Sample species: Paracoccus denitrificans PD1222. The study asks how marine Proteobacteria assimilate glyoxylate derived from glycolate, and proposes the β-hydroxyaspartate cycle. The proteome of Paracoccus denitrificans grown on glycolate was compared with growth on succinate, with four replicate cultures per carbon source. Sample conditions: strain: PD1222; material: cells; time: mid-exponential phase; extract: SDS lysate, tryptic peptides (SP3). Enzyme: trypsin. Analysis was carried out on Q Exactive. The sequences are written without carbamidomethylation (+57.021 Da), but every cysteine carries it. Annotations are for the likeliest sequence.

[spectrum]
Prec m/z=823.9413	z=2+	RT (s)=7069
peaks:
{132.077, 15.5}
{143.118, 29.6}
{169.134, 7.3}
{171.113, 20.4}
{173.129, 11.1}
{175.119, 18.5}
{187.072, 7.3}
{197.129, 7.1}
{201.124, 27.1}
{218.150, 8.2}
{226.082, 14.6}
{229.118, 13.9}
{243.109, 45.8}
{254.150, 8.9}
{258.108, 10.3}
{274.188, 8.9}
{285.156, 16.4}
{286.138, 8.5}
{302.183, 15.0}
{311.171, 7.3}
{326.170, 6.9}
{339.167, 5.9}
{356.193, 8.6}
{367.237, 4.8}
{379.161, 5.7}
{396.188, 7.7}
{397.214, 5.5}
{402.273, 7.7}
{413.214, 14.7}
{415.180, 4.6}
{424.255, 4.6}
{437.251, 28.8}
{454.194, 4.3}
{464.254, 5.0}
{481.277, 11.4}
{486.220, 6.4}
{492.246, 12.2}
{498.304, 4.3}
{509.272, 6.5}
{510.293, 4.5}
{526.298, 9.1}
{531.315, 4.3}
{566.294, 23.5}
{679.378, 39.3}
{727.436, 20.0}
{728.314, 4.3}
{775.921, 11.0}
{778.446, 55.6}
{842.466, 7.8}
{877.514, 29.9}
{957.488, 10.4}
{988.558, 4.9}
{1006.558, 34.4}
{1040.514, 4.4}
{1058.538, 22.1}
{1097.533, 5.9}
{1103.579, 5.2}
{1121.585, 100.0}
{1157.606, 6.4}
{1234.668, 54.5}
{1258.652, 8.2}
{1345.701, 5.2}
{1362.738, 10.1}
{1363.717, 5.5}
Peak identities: y(1) = 175.119, y(2) = 274.188, y(3) = 437.251, y(4) = 566.294, y(5) = 679.378, y(6) = 778.446, y(7) = 877.514, y(8) = 1006.558, y(9) = 1121.585, y(10) = 1234.668, y(11) = 1362.738, b(2) = 171.113, b(3) = 285.156, b(4) = 413.214, b(5) = 526.298, y(9)-H2O = 1103.579, y(11)-NH3 = 1345.701, b(4)-NH3 = 396.188, b(5)-NH3 = 509.272, a(2) = 143.118, a(5) = 498.304, int NQ = 243.109, int LNQ = 356.193
Proposed peptide: GLNQLDEVVLEYVR 99%
Mods: none | Chemical formula: C73H119N19O24 | Precursor mass error: +0.3 ppm | Cleavages seen: 12 of 13 | Precursor neutral mass: 1645.868 Da
Likely interfering peptide: DLGEAMGGPVLGITVTDDPVEAIAK, 3+, precursor 823.42. Ions: y(2) = 218.150, b(2) = 229.118, b(3) = 286.138, y(4) = 402.273, b(4) = 415.180, b(5) = 486.220, y(5) = 531.315, y(7) = 727.436, y(8) = 842.466, y(9) = 957.488, b(11) = 1040.514, y(10) = 1058.538, b(12) = 1097.533, y(11) = 1157.606, y(12) = 1258.652